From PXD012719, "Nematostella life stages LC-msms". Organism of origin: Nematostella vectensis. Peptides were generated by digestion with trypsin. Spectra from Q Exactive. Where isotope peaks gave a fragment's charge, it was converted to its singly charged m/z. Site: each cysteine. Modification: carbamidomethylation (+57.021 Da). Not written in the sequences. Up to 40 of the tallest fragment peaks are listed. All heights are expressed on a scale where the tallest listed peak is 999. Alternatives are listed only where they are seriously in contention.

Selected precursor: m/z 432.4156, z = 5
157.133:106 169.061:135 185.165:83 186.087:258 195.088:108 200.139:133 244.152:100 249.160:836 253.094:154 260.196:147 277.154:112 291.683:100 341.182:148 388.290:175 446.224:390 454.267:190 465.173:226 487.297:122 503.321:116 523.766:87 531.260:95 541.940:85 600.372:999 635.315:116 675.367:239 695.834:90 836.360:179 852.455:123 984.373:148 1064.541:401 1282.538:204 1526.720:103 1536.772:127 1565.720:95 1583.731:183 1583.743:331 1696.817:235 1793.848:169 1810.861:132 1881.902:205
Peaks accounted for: 260.196 y2, 388.290 y3, 503.321 y4, 600.372 y5, 852.455 y7, 1064.541 y9, 1526.720 y13, 1583.743 y14, 1696.817 y15, 1810.861 y16, 1881.902 y17, 277.154 b2, 291.683 y5-H2O++, 523.766 y9-H2O++, 1565.720 y14-H2O, 1793.848 y16-NH3, 249.160 a2, 186.087 internal AN, 195.088 internal GH, 253.094 internal DH, 341.182 internal PDK, 454.267 internal PDKL, 465.173 internal PDHD
Best hit: YIANLGHGMHPDHDPDKLK
Reliability: 99%
Other candidates: nothing close
PTMs: none; Formula: C95H144N28O28S; Calculated monoisotopic mass: 2157.0426 Da; Error: -0.4 ppm; Explained intensity: 68%; Bonds covered: 11 of 18; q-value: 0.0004; Protein match: Uroporphyrinogen decarboxylase (NEMVEDRAFT_v1g190553, A7SJQ0); Position in protein: 330-348; Taxon: Nematostella vectensis; Neutral mass: 2157.042 Da